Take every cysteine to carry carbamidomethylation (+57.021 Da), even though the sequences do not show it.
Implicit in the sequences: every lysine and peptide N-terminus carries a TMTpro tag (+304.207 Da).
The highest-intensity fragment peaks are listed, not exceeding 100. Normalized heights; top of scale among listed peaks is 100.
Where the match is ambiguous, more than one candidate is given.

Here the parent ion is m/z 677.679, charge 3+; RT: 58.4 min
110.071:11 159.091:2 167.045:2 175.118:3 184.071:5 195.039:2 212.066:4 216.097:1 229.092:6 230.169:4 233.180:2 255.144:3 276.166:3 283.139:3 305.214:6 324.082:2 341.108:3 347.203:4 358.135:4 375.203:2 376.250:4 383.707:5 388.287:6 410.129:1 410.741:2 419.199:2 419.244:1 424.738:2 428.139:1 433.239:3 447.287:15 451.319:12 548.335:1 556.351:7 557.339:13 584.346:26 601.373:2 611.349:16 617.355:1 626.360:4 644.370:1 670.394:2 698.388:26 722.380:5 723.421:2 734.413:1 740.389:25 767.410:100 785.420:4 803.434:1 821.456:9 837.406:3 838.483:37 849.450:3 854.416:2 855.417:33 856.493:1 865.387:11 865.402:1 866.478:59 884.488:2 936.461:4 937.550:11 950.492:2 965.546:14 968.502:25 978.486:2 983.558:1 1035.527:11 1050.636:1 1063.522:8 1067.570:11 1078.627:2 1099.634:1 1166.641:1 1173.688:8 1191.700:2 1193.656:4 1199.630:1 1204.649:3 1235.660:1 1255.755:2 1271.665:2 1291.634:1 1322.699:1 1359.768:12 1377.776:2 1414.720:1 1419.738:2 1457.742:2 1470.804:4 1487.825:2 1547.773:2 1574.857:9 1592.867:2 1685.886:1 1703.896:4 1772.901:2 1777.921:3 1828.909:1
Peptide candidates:
1. AAHNS(+79.97)VVIDECK | firm
Mods: phosphorylation on S5 | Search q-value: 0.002 | Neutral mass: 2030.015 Da | Peptide ends: one end was not made by the enzyme | Residues the ladder does not order: none
Annotated peaks:
110.071	imm. H
305.214	tag ion
376.250	b1
447.287	b2
451.319	y1
556.351	a3
584.346	b3
611.349	y2
670.394	a4
698.388	b4
722.380	y3-H2O
740.389	y3
767.410	b5-H3PO4
837.406	y4-H2O
855.417	y4
865.387	b5
866.478	b6-H3PO4
950.492	y5-H2O
965.546	b7-H3PO4
968.502	y5
1035.527	a7
1063.522	b7
1067.570	y6
1078.627	b8-H3PO4
1166.641	y7
1193.656	b9-H3PO4
1235.660	y8-H3PO4
1291.634	b9
1322.699	b10-H3PO4

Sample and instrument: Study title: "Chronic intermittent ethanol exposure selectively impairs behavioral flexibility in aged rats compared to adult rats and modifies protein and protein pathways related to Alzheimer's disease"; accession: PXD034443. Organism of origin: Rattus norvegicus. Experimental condition: material: hippocampus; time: aged (70 weeks old at start); extract: phosphopeptide enrichment; tmt mix: ethanol gavage and water gavage rats; fraction: 5. Digestion enzyme: trypsin. Instrument: Q Exactive HF.